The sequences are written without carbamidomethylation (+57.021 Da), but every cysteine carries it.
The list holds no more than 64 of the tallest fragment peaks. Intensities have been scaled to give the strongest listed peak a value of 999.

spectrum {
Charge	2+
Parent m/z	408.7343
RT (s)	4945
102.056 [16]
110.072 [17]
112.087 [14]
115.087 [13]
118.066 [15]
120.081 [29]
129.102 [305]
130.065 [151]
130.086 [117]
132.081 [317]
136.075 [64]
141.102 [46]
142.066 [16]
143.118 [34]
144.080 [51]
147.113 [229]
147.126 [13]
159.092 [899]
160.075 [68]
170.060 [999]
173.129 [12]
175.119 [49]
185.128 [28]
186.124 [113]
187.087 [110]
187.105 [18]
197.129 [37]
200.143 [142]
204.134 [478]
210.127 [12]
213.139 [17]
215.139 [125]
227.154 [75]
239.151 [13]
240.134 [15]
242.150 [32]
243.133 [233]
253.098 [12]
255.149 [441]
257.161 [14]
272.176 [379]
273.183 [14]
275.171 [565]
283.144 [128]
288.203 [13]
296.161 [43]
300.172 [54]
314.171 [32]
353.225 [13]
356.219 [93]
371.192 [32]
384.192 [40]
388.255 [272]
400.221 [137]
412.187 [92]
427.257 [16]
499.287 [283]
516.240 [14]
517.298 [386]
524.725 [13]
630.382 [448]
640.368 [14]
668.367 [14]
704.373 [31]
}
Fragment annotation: W immonium (159.092) | y3 (275.171) | y2 (204.134) | y6 (630.382) | y5 (517.298) | a2 (272.176) | y1-18 (129.102) | y5-18 (499.287) | y4 (388.255) | int(LE) (243.133) | y1 (147.113) | precursor-17^2 (400.221) | int(LE-28) (215.139) | y1-17 (130.086) | y2-18 (186.124) | int(LEI) (356.219) | b2 (300.172) | int(EIA-18) (296.161) | int(EIAG) (371.192) | int(IAG) (242.150) | int(EIA) (314.171) | int(IA) (185.128) | y2-17 (187.105) | E immonium (102.056) | int(LEIA) (427.257) | y3-18 (257.161)
Proposed peptides:
1. WLEIAGK, confident
Precursor mass error: -0.1 ppm | Explained intensity: 63% | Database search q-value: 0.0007 | Stretches of unproven order: none

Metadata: The sample was digested using trypsin. MS used: Q Exactive.